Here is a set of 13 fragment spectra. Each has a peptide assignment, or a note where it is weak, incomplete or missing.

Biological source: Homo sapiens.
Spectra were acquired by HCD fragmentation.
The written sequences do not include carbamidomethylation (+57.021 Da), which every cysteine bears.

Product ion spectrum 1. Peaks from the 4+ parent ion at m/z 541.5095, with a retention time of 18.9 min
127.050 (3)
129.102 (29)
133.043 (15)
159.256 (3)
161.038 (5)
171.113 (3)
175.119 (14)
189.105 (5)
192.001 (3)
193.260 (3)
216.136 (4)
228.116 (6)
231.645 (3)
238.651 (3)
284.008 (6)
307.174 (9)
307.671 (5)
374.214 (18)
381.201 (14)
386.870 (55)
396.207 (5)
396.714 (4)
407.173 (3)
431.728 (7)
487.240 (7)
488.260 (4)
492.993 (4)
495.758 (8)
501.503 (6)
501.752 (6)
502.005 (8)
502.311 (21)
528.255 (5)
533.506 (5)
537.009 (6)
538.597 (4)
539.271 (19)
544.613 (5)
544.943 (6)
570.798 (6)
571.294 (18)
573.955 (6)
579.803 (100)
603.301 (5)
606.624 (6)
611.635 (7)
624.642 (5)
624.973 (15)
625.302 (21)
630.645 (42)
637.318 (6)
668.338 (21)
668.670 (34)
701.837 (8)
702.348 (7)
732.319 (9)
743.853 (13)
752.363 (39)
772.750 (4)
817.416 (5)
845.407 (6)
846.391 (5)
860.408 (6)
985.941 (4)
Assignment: CLGNSKTEDQRNEEKAQR
Assignment confidence: near certain
What each peak is:
- y1+, 175.119
- y3+, 374.214
- y4+, 502.311
- y9++, 579.803
- y9+++, 386.870
- y10++, 637.318
- y11++, 701.837
- y12++, 752.363
- y13+++, 544.613
- y15+++, 611.635
- y16+++, 630.645
- y17+++, 668.338
- y17++++, 501.503
- y5-H2O++, 307.174
- y5-NH3++, 307.671
- y9-H2O++, 570.798
- y9-NH3++, 571.294
- y12-NH3++, 743.853
- a1+, 133.043
- precursor-H2O++++, 537.009
- LG internal, 171.113
- SK internal, 216.136
- QRNE internal, 528.255
- y17++++ M+1, 501.752
- y17++++ M+2, 502.005
- y13+++ M+1, 544.943
- y17+++ M+1, 668.670

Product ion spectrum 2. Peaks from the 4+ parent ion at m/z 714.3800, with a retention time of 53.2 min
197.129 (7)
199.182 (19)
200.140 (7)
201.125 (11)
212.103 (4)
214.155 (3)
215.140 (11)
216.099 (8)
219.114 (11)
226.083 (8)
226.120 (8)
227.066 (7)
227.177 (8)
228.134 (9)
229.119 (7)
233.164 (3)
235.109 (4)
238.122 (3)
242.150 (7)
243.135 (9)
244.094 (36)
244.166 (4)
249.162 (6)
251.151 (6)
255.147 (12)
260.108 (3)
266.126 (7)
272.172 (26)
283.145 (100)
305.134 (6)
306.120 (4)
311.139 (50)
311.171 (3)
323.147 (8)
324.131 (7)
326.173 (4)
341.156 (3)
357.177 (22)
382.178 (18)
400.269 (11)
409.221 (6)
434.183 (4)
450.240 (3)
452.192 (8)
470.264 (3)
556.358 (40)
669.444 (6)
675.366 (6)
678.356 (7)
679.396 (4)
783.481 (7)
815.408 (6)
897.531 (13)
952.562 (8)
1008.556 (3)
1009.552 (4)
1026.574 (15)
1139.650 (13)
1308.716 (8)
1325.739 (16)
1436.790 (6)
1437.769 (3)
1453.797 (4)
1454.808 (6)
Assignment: YFALIDQ[Deamidated]LIEGHQWLENNIGVKPR
Assignment confidence: likely
Other possibilities: YFALIDQLIEGHQWLENNIGVKPR selected as M+1, long shot; YFALIDQLIEGHQ[Deamidated]WLENNIGVKPR, long shot
What each peak is for the leading candidate:
- y2+, 272.172
- y3+, 400.269
- y5+, 556.358
- y6+, 669.444
- y7+, 783.481
- y8+, 897.531
- y9+, 1026.574
- y10+, 1139.650
- y11+, 1325.739
- y12+, 1453.797
- b2+, 311.139
- b3+, 382.178
- y2-NH3+, 255.147
- y9-H2O+, 1008.556
- y9-NH3+, 1009.552
- y11-NH3+, 1308.716
- a2+, 283.145
- LI-CO internal, 199.182
- NI-CO internal, 200.140
- ID-CO internal, 201.125
- Q[Deamidated]L-CO internal, 215.140
- EN-CO internal, 216.099
- FA internal, 219.114
- EN-H2O internal, 226.083
- LI internal, 227.177
- NI internal, 228.134
- ID internal, 229.119
- Q[Deamidated]L internal, 243.135
- EN internal, 244.094
- HQ internal, 266.126
- EGH-H2O internal, 306.120
- GHQ internal, 323.147
- EGH internal, 324.131
- LEN internal, 357.177
- EGHQ internal, 452.192

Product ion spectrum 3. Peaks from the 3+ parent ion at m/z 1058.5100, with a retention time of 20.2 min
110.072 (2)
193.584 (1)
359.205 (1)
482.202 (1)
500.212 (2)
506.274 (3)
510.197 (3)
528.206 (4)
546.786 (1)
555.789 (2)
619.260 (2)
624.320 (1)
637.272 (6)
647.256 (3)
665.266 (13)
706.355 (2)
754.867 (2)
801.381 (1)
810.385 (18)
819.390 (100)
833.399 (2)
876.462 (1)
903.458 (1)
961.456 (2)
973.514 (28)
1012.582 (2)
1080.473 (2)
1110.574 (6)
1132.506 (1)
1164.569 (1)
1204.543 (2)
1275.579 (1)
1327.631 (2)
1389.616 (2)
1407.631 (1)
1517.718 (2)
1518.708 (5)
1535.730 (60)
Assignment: [Acetyl]-ESRGSESGIFTNTKESSSHHPGIAEFPSR
Assignment confidence: very likely
What each peak is:
- y3+, 359.205
- y4+, 506.274
- y6+, 706.355
- y8+, 876.462
- y9+, 973.514
- y10+, 1110.574
- y10++, 555.789
- y11++, 624.320
- y14++, 754.867
- y15++, 819.390
- b15++, 833.399
- y10-H2O++, 546.786
- y15-H2O++, 810.385
- imm H, 110.072

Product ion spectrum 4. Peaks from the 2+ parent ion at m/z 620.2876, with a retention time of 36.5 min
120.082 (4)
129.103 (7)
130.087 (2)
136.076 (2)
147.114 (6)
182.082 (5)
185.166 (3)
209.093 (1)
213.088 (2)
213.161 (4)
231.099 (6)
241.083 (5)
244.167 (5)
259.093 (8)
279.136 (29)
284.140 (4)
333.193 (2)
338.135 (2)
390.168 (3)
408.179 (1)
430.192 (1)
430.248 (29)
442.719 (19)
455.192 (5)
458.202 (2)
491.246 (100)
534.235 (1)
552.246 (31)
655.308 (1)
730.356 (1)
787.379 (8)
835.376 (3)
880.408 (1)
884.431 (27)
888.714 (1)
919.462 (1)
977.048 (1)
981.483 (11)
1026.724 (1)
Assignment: EEPPGGQDPWK
Assignment confidence: near certain
What each peak is:
- y1+, 147.114
- y2+, 333.193
- y3+, 430.248
- y6+, 730.356
- y7+, 787.379
- y8+, 884.431
- y8++, 442.719
- y9+, 981.483
- y9++, 491.246
- b2+, 259.093
- y1-H2O+, 129.103
- y1-NH3+, 130.087
- b2-H2O+, 241.083
- b3-H2O+, 338.135
- a2+, 231.099
- DP internal, 213.088
- PW internal, 284.140
- PGGQD internal, 455.192
- PPGGQD internal, 552.246

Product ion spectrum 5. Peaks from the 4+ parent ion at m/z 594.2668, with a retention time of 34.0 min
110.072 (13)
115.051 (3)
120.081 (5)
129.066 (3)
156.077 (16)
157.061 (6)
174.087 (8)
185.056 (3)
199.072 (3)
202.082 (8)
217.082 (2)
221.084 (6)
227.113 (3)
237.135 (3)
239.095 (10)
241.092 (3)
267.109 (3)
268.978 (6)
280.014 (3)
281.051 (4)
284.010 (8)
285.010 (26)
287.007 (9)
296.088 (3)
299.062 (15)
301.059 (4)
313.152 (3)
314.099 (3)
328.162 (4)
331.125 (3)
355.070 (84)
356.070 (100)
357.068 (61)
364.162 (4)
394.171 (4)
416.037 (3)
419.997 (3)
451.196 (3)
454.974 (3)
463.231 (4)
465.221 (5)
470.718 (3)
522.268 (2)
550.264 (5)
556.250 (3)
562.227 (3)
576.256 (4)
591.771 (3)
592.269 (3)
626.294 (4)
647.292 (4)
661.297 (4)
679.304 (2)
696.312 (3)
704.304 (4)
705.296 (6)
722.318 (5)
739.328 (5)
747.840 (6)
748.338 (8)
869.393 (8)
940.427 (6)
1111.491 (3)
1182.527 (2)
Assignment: NSESPEHVPSQAGNAFQEHTAH
Assignment confidence: near certain
What each peak is:
- y1+, 156.077
- y2+, 227.113
- y3+, 328.162
- y4+, 465.221
- y6+, 722.318
- y7+, 869.393
- y8+, 940.427
- y8++, 470.718
- y10+, 1111.491
- y10++, 556.250
- y11+, 1182.527
- y11++, 591.771
- y14++, 747.840
- b2+, 202.082
- b3+, 331.125
- y5-H2O+, 576.256
- y6-H2O+, 704.304
- y6-NH3+, 705.296
- y14-NH3++, 739.328
- b2-NH3+, 185.056
- b3-NH3+, 314.099
- a2+, 174.087
- PSQ internal, 313.152
- PEH internal, 364.162
- SPEH internal, 451.196
- PEHV internal, 463.231
- imm H, 110.072
- imm F, 120.081
- y11++ M+1, 592.269
- y14++ M+1, 748.338

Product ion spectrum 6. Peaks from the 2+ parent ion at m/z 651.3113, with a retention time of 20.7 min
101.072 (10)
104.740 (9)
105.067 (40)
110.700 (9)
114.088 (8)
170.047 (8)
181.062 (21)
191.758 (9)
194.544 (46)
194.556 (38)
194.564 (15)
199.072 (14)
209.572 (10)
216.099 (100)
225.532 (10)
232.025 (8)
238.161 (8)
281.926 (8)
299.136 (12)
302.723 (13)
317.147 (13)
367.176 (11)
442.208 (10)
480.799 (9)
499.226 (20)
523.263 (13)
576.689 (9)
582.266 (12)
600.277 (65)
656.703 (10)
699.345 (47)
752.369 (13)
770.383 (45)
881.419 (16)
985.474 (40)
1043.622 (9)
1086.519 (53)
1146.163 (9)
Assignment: SQTSQAVTGGHTQ
Assignment confidence: near certain
What each peak is:
- y4+, 442.208
- y5+, 499.226
- y6+, 600.277
- y7+, 699.345
- y8+, 770.383
- y10+, 985.474
- y11+, 1086.519
- b2+, 216.099
- b3+, 317.147
- y3-H2O+, 367.176
- y6-H2O+, 582.266
- y8-H2O+, 752.369
- y9-NH3+, 881.419
- b2-NH3+, 199.072
- b3-H2O+, 299.136
- imm Q, 101.072

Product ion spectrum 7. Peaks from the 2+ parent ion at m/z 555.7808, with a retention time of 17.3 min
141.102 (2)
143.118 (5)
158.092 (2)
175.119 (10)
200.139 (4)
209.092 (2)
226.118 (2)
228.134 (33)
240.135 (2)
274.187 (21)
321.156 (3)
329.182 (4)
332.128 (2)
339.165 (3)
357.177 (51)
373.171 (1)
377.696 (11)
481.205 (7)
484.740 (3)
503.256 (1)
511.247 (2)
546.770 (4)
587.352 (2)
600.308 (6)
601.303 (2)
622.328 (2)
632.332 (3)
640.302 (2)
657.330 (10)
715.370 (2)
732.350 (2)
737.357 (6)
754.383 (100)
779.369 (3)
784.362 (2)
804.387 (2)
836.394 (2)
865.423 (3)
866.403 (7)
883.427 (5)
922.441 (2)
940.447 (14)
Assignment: [Acetyl]-KGEPGPNDVR
Assignment confidence: near certain
What each peak is:
- y1+, 175.119
- y2+, 274.187
- y4+, 503.256
- y5+, 600.308
- y6+, 657.330
- y7+, 754.383
- y7++, 377.696
- y8+, 883.427
- y9+, 940.447
- b2+, 228.134
- b3+, 357.177
- b5+, 511.247
- y1-NH3+, 158.092
- y6-NH3+, 640.302
- y7-NH3+, 737.357
- y8-H2O+, 865.423
- y8-NH3+, 866.403
- y9-H2O+, 922.441
- b3-H2O+, 339.165
- a1+, 143.118
- a2+, 200.139
- a3+, 329.182
- precursor-H2O++, 546.770
- PGPND internal, 481.205

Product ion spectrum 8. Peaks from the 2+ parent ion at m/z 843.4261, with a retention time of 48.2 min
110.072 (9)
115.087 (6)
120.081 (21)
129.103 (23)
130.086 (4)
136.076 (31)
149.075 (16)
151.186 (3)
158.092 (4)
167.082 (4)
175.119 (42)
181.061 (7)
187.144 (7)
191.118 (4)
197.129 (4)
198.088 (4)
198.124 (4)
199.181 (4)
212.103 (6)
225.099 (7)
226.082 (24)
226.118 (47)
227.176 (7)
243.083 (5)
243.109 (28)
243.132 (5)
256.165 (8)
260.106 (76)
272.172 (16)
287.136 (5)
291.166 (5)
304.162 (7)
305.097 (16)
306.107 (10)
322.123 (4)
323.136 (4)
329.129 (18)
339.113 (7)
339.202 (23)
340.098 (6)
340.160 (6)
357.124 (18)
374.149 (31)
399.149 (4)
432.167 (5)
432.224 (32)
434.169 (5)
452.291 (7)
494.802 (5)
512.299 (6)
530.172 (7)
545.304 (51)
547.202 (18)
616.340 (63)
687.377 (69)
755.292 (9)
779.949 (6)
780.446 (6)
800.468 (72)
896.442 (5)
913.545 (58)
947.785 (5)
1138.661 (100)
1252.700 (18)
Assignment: [Carbamyl]-MMQNPQILAALQER
Assignment confidence: near certain
What each peak is:
- y1+, 175.119
- y2+, 304.162
- y3+, 432.224
- y4+, 545.304
- y5+, 616.340
- y6+, 687.377
- y7+, 800.468
- y8+, 913.545
- y10+, 1138.661
- y11+, 1252.700
- y1-NH3+, 158.092
- y2-NH3+, 287.136
- y9-H2O++, 512.299
- b6-H2O+, 755.292
- PQ-CO internal, 198.124
- IL-CO internal, 199.181
- NP internal, 212.103
- PQ internal, 226.118
- IL internal, 227.176
- QN internal, 243.109
- LAA internal, 256.165
- MQ internal, 260.106
- PQI internal, 339.202
- QNP internal, 340.160
- MQN internal, 374.149

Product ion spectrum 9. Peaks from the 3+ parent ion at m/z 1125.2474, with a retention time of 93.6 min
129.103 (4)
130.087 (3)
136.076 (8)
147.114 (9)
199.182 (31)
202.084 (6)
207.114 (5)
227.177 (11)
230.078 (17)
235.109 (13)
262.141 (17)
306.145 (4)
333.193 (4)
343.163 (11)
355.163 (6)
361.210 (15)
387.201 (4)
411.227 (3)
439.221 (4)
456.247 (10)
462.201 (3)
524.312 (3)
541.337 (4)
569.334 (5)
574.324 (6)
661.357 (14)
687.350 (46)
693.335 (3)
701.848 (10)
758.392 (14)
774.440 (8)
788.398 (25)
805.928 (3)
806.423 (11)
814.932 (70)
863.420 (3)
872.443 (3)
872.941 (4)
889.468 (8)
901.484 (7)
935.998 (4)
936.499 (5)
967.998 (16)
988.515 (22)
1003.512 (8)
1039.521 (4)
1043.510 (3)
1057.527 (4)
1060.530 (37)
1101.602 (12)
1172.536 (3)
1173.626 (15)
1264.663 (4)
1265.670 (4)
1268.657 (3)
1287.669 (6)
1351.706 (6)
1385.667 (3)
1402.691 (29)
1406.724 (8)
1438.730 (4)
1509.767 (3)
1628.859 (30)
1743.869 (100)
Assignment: WKLVLLCGVLTGTSESLLDNLGNDLSNVVDK selected as M+1
Assignment confidence: very likely
What each peak is:
- y1+, 147.114
- y2+, 262.141
- y3+, 361.210
- y5+, 574.324
- y6+, 661.357
- y7+, 774.440
- y8+, 889.468
- y9+, 1003.512
- y10+, 1060.530
- y11+, 1173.626
- y12+, 1287.669
- y13+, 1402.691
- y13++, 701.848
- y14++, 758.392
- y15+, 1628.859
- y15++, 814.932
- y1-H2O+, 129.103
- y1-NH3+, 130.087
- y8-NH3+, 872.443
- y10-NH3+, 1043.510
- y13-NH3+, 1385.667
- y13-NH3++, 693.335
- y15-H2O++, 805.928
- y15-NH3++, 806.423
- LL-CO internal, 199.182
- SN internal, 202.084
- LL internal, 227.177
- DN internal, 230.078
- LDN internal, 343.163
- LLDN internal, 456.247

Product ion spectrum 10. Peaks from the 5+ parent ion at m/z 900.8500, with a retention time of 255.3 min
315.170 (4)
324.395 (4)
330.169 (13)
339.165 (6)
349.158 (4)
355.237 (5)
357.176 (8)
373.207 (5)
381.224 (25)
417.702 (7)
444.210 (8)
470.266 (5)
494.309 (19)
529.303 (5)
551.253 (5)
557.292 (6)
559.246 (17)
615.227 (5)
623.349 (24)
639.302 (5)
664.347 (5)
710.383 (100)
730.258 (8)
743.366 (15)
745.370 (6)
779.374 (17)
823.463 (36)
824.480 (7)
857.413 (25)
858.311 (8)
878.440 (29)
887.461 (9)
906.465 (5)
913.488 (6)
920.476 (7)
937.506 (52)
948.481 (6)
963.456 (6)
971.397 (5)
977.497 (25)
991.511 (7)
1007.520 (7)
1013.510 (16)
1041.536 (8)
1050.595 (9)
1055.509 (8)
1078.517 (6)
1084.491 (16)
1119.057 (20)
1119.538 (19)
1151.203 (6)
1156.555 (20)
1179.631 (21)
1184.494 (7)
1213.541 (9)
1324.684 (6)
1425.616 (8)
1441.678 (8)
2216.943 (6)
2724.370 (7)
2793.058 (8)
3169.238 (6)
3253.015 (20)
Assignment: TGREDIANLADEFKDHLVPDPGCHYDQLIEINLSELKPH selected as M+1
Assignment confidence: very likely
What each peak is:
- y3+, 381.224
- y4+, 494.309
- y5+, 623.349
- y6+, 710.383
- y7+, 823.463
- y8+, 937.506
- y9+, 1050.595
- y10+, 1179.631
- y15++, 906.465
- b5+, 559.246
- b7+, 743.366
- b8+, 857.413
- b10+, 1041.536
- b11+, 1156.555
- b17++, 963.456
- b20++, 1119.057
- y8-NH3+, 920.476
- DQL internal, 357.176
- NLSE internal, 444.210
- PGCHYD internal, 730.258

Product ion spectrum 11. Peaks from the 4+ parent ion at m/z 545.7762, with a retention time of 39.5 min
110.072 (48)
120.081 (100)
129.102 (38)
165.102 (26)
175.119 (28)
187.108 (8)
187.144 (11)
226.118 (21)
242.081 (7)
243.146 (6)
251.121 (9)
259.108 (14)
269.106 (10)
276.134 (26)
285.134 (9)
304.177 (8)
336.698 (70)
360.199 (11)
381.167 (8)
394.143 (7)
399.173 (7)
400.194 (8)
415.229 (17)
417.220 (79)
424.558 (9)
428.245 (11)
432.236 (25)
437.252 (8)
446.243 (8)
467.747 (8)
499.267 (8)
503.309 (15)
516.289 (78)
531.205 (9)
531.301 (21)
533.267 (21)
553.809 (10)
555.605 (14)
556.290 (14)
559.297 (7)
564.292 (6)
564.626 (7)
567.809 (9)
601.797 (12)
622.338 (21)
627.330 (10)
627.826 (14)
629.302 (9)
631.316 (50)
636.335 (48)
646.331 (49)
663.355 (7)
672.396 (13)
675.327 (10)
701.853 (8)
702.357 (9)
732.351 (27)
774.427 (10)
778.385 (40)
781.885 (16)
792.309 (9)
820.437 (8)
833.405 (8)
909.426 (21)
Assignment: RFQVDKVNFHMFDVGGQR
Assignment confidence: near certain
What each peak is:
- y1+, 175.119
- y3+, 360.199
- y4+, 417.220
- y5+, 516.289
- y6+, 631.316
- y7+, 778.385
- y8+, 909.426
- y17+++, 675.327
- b2+, 304.177
- b3+, 432.236
- b4+, 531.301
- b5+, 646.331
- b6+, 774.427
- b7++, 437.252
- b9++, 567.809
- b10++, 636.335
- b10+++, 424.558
- b11++, 701.853
- b13+++, 555.605
- y4-NH3+, 400.194
- y5-NH3+, 499.267
- b5-NH3+, 629.302
- b7-H2O++, 428.245
- b9-NH3++, 559.297
- b10-H2O++, 627.330
- b10-NH3++, 627.826
- a4+, 503.309
- HM internal, 269.106
- FQ internal, 276.134
- FH internal, 285.134
- MFD internal, 394.143
- HMFD internal, 531.205
- imm H, 110.072
- imm F, 120.081
- b11++ M+1, 702.357

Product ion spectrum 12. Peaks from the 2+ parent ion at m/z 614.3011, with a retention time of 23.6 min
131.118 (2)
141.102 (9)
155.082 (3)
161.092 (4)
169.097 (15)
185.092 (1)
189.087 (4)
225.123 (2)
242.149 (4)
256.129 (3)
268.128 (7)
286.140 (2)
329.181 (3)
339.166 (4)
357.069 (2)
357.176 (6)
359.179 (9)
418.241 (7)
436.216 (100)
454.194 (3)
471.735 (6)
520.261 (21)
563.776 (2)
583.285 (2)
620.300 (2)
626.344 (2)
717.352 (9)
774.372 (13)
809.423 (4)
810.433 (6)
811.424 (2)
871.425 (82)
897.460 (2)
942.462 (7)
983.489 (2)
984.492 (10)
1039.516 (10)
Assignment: TSPAPGPSDATAR
Assignment confidence: near certain
What each peak is:
- y4+, 418.241
- y6+, 620.300
- y7+, 717.352
- y7++, 359.179
- y8+, 774.372
- y9+, 871.425
- y9++, 436.216
- y10+, 942.462
- y10++, 471.735
- y11+, 1039.516
- y11++, 520.261
- y12++, 563.776
- b2+, 189.087
- b3+, 286.140
- b4+, 357.176
- b3-H2O+, 268.128
- b4-H2O+, 339.166
- a2+, 161.092
- a4+, 329.181
- PA-CO internal, 141.102
- PG internal, 155.082
- PA internal, 169.097
- SP internal, 185.092
- SPA internal, 256.129
- PGPSD internal, 454.194

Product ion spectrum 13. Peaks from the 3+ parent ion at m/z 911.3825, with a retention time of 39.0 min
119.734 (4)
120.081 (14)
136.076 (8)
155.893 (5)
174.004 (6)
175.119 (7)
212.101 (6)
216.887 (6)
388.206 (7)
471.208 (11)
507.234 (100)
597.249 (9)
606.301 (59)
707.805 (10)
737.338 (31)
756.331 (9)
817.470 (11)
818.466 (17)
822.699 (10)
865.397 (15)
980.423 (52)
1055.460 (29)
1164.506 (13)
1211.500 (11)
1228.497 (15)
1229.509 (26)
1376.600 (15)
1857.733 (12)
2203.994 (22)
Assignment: GEDSLTHTDVSSFQTM[Oxidation]DQMVSNMR
Assignment confidence: very likely
What each peak is:
- y1+, 175.119
- y4+, 507.234
- y5+, 606.301
- y6+, 737.338
- y7+, 865.397
- y8+, 980.423
- y10+, 1228.497
- b10+, 1055.460
- b12+, 1229.509
- b13+, 1376.600
- y10-CH4SO+, 1164.506
- b12-H2O+, 1211.500
- imm F, 120.081